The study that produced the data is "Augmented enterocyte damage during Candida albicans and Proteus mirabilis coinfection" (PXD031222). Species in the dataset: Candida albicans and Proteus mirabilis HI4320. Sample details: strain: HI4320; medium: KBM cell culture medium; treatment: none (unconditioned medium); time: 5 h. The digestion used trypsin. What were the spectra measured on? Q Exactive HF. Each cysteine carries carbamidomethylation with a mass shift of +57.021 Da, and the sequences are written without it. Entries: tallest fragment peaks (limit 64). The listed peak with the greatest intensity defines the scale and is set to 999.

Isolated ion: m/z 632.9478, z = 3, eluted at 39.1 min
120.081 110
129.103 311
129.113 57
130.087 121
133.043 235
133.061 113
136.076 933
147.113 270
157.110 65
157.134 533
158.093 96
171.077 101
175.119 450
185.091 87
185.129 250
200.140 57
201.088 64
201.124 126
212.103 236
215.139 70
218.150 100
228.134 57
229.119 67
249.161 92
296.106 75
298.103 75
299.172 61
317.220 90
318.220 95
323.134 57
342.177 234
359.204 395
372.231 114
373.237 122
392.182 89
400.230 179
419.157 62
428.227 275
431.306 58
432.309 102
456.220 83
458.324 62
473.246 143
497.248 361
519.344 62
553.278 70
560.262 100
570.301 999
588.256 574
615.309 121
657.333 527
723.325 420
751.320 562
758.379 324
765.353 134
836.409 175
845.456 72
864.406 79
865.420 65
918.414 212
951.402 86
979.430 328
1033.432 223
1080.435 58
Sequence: RDGVCYLDCTSPNPSR - near certain, 99%
Calculated mass: 1895.8254 Da
Bonds covered: 11 of 15
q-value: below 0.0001
Protein's organism: Proteus mirabilis
Fragment annotation:
129.113,a1
133.043,immonium C(cam)
136.076,immonium Y
157.110,y1-H2O
158.093,y1-NH3
175.119,y1
185.091,internal SP
201.124,internal LD-CO
212.103,internal PN
229.119,internal LD
342.177,y3-NH3
359.204,y3
392.182,internal YLD
400.230,a4
428.227,b4
456.220,y4-NH3
473.246,y4
553.278,y5-NH3
560.262,a5
570.301,y5
588.256,b5
657.333,y6
723.325,a6
751.320,b6
758.379,y7
836.409,a7
864.406,b7
918.414,y8
979.430,b8
1033.432,y9